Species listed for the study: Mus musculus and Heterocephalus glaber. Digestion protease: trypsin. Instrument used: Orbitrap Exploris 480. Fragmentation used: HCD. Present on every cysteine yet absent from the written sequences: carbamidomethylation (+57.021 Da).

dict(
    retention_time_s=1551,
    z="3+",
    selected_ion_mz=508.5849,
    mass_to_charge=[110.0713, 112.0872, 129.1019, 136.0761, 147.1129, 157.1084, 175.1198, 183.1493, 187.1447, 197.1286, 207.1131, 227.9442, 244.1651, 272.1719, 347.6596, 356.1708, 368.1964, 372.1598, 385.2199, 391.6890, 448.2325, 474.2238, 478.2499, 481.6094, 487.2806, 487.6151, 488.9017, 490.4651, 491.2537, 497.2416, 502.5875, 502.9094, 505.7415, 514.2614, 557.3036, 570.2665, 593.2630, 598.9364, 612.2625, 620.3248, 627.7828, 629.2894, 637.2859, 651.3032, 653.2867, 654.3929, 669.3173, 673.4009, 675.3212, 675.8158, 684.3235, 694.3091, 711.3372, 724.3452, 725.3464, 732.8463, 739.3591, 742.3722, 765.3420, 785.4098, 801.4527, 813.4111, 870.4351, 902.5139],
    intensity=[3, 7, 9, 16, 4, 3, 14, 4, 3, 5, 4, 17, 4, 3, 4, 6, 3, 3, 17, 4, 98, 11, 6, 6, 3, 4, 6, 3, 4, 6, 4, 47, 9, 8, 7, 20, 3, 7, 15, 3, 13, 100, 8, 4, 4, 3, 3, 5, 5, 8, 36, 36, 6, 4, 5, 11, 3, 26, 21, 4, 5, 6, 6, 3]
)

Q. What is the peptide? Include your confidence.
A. RLDEDLAGYCRR
Chance of being right: 0.99

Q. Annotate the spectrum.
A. b5 at 629.2894 | y7^2 at 448.2325 | precursor-NH3^3 at 502.9094 | y5-NH3 at 694.3091 | y11^2 at 684.3235 | b6 at 742.3722 | y6-NH3 at 765.3420 | y9^2 at 570.2665 | b3 at 385.2199 | Imm-Y at 136.0761 | b5-NH3 at 612.2625 | y1 at 175.1198 | y10^2 at 627.7828 | y3-NH3 at 474.2238 | y8^2 at 505.7415 | y11-NH3^2 at 675.8158 | b4 at 514.2614 | y4-NH3 at 637.2859 | Imm-R-NH3 at 112.0872 | b4-NH3 at 497.2416 | b7 at 813.4111 | b8 at 870.4351 | y5 at 711.3372 | y5^2 at 356.1708 | b11^2 at 675.3212 | b6-NH3 at 725.3464 | y3 at 491.2537 | y5-NH3^2 at 347.6596 | y6^2 at 391.6890 | precursor-H2O^3 at 502.5875 | b3-NH3 at 368.1964 | y1-H2O at 157.1084

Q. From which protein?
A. 2',3'-cyclic-nucleotide 3'-phosphodiesterase (Cnp, P16330, Mus musculus), residues 102 to 113.

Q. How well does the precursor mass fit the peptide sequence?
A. The calculated m/z is 508.5843, so the error is +1.2 ppm.

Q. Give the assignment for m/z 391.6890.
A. The ion at m/z 391.6890 is y6^2, corresponding to the last 6 residues (AGYCRR), charge 2+.